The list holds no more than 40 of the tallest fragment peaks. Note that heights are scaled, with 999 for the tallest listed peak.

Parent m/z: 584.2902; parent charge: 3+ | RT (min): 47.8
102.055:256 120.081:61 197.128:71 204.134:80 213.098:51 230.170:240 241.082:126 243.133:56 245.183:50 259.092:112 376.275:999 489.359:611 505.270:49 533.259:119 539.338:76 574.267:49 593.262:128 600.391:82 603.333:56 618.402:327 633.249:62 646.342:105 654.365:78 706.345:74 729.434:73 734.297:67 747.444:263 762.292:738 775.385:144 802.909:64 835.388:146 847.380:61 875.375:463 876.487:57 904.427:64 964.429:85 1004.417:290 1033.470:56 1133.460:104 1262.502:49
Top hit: [TMT6plex]-VFC[Trioxidation]M[Oxidation]TEEELK[TMT6plex]
Match probability: 85%
Close rivals: none
Explained intensity: 64%
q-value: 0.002
Stretches of unproven order: V1-T5
Labelled peaks: 102.055 [immonium E], 120.081 [immonium F], 230.170 [cleaved tag], 241.082 [int. EE-H2O], 243.133 [int. EL], 245.183 [y(2)^2], 259.092 [int. EE], 376.275 [y(1)], 489.359 [y(2)], 600.391 [y(3)-H2O], 618.402 [y(3)], 729.434 [y(4)-H2O], 747.444 [y(4)], 875.375 [b(5)], 876.487 [y(5)], 1004.417 [b(6)], 1133.460 [b(7)], 1262.502 [b(8)]

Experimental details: The sample originates from Mus musculus. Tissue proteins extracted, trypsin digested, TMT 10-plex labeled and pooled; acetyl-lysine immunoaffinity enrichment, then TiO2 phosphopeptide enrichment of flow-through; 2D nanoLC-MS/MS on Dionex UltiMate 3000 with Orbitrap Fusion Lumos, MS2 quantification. Recorded for this sample: strain: C57BL/6J; material: quadriceps muscle; extract: TiO2 phosphopeptide enrichment (acetyl-lysine flow-through); sex: female; mixed groups: young, aged, aged + Corylin, pooled reference. Digestion enzyme: trypsin. Mass spectrometer: Orbitrap Fusion Lumos.